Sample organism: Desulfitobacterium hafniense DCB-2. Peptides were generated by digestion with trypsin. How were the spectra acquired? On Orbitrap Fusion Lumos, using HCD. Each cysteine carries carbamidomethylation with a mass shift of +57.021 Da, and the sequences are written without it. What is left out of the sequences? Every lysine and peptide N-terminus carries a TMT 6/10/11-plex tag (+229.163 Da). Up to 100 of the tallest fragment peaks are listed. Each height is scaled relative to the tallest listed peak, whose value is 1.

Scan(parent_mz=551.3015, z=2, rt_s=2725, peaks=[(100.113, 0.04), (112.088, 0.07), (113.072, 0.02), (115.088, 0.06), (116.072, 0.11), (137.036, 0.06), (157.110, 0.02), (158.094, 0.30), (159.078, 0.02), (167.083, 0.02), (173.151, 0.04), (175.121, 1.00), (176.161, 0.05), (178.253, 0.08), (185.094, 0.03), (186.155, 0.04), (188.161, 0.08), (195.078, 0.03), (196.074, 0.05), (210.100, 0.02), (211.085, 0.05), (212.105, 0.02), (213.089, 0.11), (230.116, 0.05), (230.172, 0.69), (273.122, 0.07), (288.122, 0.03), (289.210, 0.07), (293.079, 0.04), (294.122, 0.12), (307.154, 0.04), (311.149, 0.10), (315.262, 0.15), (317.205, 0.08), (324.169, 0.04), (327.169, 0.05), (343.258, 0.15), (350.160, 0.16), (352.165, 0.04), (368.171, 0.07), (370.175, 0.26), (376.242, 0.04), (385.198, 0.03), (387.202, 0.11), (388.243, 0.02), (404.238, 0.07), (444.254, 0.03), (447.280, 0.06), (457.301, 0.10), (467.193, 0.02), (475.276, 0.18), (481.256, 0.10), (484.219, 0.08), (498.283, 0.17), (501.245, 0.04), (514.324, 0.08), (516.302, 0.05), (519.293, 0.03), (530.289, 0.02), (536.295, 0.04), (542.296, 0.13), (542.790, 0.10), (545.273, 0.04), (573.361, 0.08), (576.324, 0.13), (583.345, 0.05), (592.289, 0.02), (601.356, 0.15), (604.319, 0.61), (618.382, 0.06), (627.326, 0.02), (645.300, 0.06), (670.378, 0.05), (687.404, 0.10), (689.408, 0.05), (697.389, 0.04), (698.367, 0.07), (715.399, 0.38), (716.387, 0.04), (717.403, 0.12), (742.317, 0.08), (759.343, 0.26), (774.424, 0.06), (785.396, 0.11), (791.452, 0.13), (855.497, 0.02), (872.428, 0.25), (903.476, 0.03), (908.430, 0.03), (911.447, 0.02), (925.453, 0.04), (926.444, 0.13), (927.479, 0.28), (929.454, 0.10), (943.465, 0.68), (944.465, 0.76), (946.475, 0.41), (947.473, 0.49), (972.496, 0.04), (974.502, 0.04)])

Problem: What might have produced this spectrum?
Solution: {"INGSNPDR": "high"}

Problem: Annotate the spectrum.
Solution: 112.088 imm R-17, 157.110 y1-18, 158.094 y1-17, 175.121 y1, 230.172 whole tag, 273.122 y2-17, 315.262 a1, 343.258 b1, 370.175 y3-17, 387.202 y3, 457.301 b2, 484.219 y4-17, 501.245 y4, 514.324 b3, 542.296 prec-18^2, 542.790 prec-17^2, 573.361 a4, 583.345 b4-18, 601.356 b4, 645.300 y6, 687.404 a5, 697.389 b5-18, 698.367 b5-17, 715.399 b5, 742.317 y7-17, 759.343 y7, 927.479 b7

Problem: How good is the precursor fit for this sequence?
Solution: Calculation gives m/z 551.2961, hence an error of +9.7 ppm.

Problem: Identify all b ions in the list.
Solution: b1, b2, b3, b4, b5 and b7.

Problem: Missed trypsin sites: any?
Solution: No missed sites.

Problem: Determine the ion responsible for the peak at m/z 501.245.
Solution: m/z 501.245 is identified as y4, representing the last 4 residues (NPDR), charge 1+.